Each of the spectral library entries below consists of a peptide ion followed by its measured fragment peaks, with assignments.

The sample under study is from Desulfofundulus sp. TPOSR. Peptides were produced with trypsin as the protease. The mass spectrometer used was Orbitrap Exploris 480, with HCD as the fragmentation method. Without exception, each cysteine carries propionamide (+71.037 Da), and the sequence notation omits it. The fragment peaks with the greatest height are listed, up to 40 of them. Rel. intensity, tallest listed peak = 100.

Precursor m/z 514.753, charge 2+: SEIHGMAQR
110.072	43	immonium H
129.102	11	?
147.113	4	?
159.092	3	?
166.061	4	?
175.120	11	y1
189.088	10	a2
195.087	3	int. HG
217.083	33	b2
223.154	3	int. IH-CO
251.151	7	int. IH
303.177	2	y2
350.173	87	y6^2
374.216	6	y3
389.195	4	?
400.185	2	?
406.716	25	y7^2
439.233	8	a4
458.758	2	?
462.229	4	y8-H2O^2
467.224	9	b4
471.229	3	y8^2
475.224	3	?
476.226	3	?
505.253	13	y4
505.734	4	?
506.242	5	p-NH3^2
524.241	3	b5
525.224	2	?
545.249	3	y5-NH3
562.279	100	y5
613.280	3	?
682.308	5	y6-NH3
699.339	64	y6
726.319	3	b7
788.417	6	?
812.425	12	y7
813.408	4	?
815.362	3	?
916.417	3	?
Posterior probability: 99%

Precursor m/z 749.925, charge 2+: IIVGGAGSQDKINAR
101.283	2	?
102.926	3	?
129.104	7	?
175.121	7	y1
199.181	35	a2
213.159	3	?
227.177	46	b2
257.159	3	?
285.156	3	int. VGGA
326.245	4	b3
342.182	2	?
360.202	7	y3
398.241	3	?
440.290	3	b5
473.287	4	y4
494.766	8	y9^2
530.283	4	y10^2
558.798	10	y11^2
587.304	39	y12^2
601.383	12	y5
627.834	5	y13-H2O^2
628.334	6	y13-NH3^2
636.840	100	y13^2
693.384	15	y14^2
716.413	7	y6
740.918	5	p-H2O^2
741.412	9	p-NH3^2
844.479	4	y7
931.502	6	y8
988.520	24	y9
1026.541	3	?
1059.571	8	y10
1098.558	3	y11-H2O
1116.593	14	y11
1173.603	52	y12
1173.906	4	?
1272.667	44	y13
Posterior probability: 99%

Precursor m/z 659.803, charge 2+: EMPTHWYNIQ
101.071	11	immonium Q
102.055	8	a1
104.053	7	immonium M
110.072	10	immonium H
129.103	15	?
130.051	45	y1-NH3
136.076	24	immonium Y
147.077	100	y1
167.083	18	?
175.120	6	?
185.093	35	?
200.140	7	?
223.110	7	?
233.096	41	a2
260.162	20	y2
261.092	9	b2
336.169	8	int. PTH
400.182	15	?
432.259	8	?
522.249	11	int. PTHW
547.285	11	?
550.238	6	?
578.241	12	b5-H2O
596.250	9	b5
685.306	9	?
754.335	9	a6
759.442	7	?
764.316	12	b6-H2O
782.332	14	b6
799.358	30	int. PTHWYN
912.441	22	?
927.388	12	b7-H2O
945.395	12	b7
1041.438	34	b8-H2O
1042.428	18	?
1058.511	18	y8
1059.446	36	b8
1154.516	7	b9-H2O
1172.529	11	b9
1173.515	7	?
Posterior probability: 99%

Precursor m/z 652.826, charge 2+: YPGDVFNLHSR
104.053	4	?
110.072	7	immonium H
120.081	7	immonium F
129.103	14	?
136.076	35	immonium Y
143.118	4	?
155.082	7	int. PG
175.119	11	y1
185.130	4	?
233.129	15	a2
261.125	8	b2
262.154	7	y2
270.109	19	int. PGD
341.184	7	?
369.179	12	int. PGDV
399.212	13	y3
419.704	3	?
433.174	10	b4
503.249	5	?
504.248	7	a5
512.296	9	y4
516.251	4	int. PGDVF
522.771	6	y9^2
532.237	3	b5
562.292	4	y10-H2O^2
562.782	10	y10-NH3^2
571.293	100	y10^2
626.337	19	y5
635.308	4	?
643.358	3	?
643.825	8	p-H2O^2
644.307	7	p-NH3^2
773.408	46	y6
837.938	3	?
872.476	22	y7
970.465	4	y8-NH3
987.502	16	y8
1027.508	4	y9-NH3
1044.529	60	y9
1141.579	16	y10
Posterior probability: 99%

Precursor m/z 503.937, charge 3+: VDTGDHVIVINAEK
110.072	11	immonium H
129.103	18	y1-H2O
130.087	7	y1-NH3
136.077	7	?
147.114	11	y1
169.098	6	?
169.135	9	?
175.120	17	?
187.109	14	a2
201.124	11	?
215.104	15	b2
246.157	100	?
258.146	7	y2-H2O
276.157	7	y2
347.192	7	y3
389.692	25	?
461.238	11	y4
487.232	6	?
510.234	7	?
511.808	15	y9^2
526.191	7	?
555.288	8	?
574.319	10	y5
597.826	6	y11^2
625.260	11	b6
648.356	31	y12^2
656.836	7	?
673.392	12	y6
674.384	6	?
681.321	8	?
696.857	15	y13-H2O^2
697.365	15	y13-NH3^2
705.868	38	y13^2
722.387	7	?
738.344	6	?
778.376	12	?
786.479	28	y7
787.471	9	?
837.409	9	b8
885.542	10	y8
Posterior probability: 99%